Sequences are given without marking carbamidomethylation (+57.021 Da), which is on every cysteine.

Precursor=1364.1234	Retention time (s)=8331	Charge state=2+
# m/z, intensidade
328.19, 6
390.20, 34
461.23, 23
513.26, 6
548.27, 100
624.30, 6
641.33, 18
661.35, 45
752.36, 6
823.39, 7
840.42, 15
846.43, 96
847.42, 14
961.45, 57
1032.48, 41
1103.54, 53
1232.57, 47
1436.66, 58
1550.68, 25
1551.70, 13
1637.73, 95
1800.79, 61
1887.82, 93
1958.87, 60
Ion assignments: 548.27 is y(5), 846.43 is y(8), 1637.73 is y(16), 1887.82 is y(18), 1800.79 is y(17), 1958.87 is y(19), 1436.66 is y(14), 961.45 is y(9), 1103.54 is y(11), 1232.57 is y(12), 661.35 is y(6), 1032.48 is y(10), 390.20 is y(3), 1550.68 is y(15), 461.23 is y(4), 641.33 is b(6), 840.42 is b(8), 823.39 is b(8)-NH3, 624.30 is b(6)-NH3, 328.19 is b(3), 513.26 is b(5), 752.36 is b(7)-NH3
Leading candidate: LDVANQQASYSNGFEAADGQLSANEK
Assignment confidence: 99%
Formula: C114H175N33O45
Calculated mass: 2726.2420 Da
Mass error: -3.6 ppm
Matched intensity: 97%
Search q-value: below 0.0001
Protein match: Lipoprotein (PP_5304, Q88C79)
Observed mass: 2726.232 Da

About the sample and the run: The material is from Pseudomonas putida KT2440. The sample: strain: PaW85 (KT2440 isogenic); material: whole cells; genotype: rluA deletion; medium: M9 glucose + casamino acids; time: mid-log phase. Protease used: trypsin. The peptides were measured on LTQ Orbitrap XL.